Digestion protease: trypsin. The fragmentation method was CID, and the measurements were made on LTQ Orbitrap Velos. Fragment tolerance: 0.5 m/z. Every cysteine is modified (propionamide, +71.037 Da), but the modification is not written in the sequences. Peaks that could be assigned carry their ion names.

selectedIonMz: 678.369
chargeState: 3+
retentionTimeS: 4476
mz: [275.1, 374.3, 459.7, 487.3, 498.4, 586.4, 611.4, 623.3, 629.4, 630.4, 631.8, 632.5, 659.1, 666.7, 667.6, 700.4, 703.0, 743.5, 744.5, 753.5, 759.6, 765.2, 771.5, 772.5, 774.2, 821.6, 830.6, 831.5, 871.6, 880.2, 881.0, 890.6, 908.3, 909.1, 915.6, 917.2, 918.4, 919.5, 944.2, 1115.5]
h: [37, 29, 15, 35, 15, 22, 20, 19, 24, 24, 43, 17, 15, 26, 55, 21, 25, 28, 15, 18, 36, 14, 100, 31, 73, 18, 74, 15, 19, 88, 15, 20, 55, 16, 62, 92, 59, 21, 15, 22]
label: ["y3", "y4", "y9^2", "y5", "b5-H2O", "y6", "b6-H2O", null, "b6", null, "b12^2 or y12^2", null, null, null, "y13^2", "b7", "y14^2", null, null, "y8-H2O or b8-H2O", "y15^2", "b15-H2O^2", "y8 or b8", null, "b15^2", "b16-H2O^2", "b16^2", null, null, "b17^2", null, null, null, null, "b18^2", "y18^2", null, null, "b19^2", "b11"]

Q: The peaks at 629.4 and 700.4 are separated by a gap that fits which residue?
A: Gap: 71.0 | Match: alanine (A) | Residue mass: 71.0

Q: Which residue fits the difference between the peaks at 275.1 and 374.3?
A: The spacing comes out at 99.2. That corresponds to valine (V), residue mass 99.1.

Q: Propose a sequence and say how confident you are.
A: TVTDVLAATNEFGQVLVAGK
Confidence: confident, 99%

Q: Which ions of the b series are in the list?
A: b6, b7, b11, b15, b16, b17, b18 and b19.

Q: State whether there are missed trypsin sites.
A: Zero missed sites.

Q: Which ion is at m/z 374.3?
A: The ion at m/z 374.3 is y4, corresponding to the last 4 residues (VAGK), charge 1+.